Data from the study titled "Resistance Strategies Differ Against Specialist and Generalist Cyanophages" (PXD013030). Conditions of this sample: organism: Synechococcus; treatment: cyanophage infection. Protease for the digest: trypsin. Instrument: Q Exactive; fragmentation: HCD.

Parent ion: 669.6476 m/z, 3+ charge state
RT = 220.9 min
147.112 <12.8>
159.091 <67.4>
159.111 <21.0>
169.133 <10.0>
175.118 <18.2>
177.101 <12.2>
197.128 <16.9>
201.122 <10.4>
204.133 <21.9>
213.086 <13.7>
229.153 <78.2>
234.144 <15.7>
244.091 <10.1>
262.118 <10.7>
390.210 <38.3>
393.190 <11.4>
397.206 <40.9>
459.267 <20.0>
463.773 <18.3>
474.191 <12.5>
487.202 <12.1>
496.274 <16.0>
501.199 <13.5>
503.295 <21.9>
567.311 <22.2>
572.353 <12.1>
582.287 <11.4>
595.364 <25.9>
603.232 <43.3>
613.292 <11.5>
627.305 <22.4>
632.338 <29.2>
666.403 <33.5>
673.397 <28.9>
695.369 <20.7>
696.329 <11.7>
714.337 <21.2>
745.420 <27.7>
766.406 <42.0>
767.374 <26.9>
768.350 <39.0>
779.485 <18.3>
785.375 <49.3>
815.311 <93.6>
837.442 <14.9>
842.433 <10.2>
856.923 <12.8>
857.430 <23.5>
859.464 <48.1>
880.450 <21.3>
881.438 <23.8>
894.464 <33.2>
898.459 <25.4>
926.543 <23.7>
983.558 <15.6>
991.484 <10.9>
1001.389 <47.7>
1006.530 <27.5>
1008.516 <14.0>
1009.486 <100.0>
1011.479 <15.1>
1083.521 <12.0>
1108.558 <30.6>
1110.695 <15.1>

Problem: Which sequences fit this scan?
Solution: SRDDEPDWFNLEIWGK
Chance of being right: 99%

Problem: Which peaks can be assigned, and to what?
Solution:
m/z 147.112: y1
m/z 159.091: Imm-W
m/z 204.133: y2
m/z 390.210: y3
m/z 474.191: b4
m/z 501.199: b8 2+
m/z 503.295: y4
m/z 603.232: b5
m/z 632.338: y5
m/z 745.420: y6
m/z 767.374: y12 2+
m/z 815.311: b7
m/z 842.433: y7-NH3
m/z 859.464: y7
m/z 1001.389: b8
m/z 1006.530: y8

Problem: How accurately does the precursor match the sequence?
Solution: The theoretical value, m/z 669.6463, yields a relative error of +2.0 ppm.